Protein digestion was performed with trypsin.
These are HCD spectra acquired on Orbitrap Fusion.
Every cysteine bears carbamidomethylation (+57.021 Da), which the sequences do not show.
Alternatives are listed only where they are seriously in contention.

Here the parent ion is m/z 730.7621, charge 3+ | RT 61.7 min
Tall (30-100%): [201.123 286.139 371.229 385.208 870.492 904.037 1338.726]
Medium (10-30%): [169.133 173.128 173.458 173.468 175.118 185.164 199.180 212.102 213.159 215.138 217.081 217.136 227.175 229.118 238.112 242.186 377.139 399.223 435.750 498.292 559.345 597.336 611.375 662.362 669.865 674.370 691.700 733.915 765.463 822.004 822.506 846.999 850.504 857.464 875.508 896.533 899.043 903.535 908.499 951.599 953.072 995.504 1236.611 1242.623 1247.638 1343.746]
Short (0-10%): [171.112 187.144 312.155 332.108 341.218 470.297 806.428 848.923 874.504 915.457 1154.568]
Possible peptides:
1) IGDIVLIKPGSQVPVDGEIIK (prob. 99%)
Elemental formula: C100H172N24O30
Monoisotopic mass: 2189.2671 Da
Precursor mass error: -1.2 ppm
Bonds covered: 11 of 20
Order not fixed by the main ion series: I1-G2, P9-V13, P14-V15, G17-E18, I19-K21
Annotation:
187.144: y3^2
559.345: y5
674.370: y6
870.492: y8
435.750: y8^2
1338.726: y13
669.865: y13^2
733.915: y14^2
846.999: y16^2
896.533: y17^2
953.072: y18^2
171.112: b2
286.139: b3
399.223: b4
498.292: b5
611.375: b6
242.186: y2-H2O
371.229: a4
470.297: a5
312.155: internal PVD
385.208: internal GDIV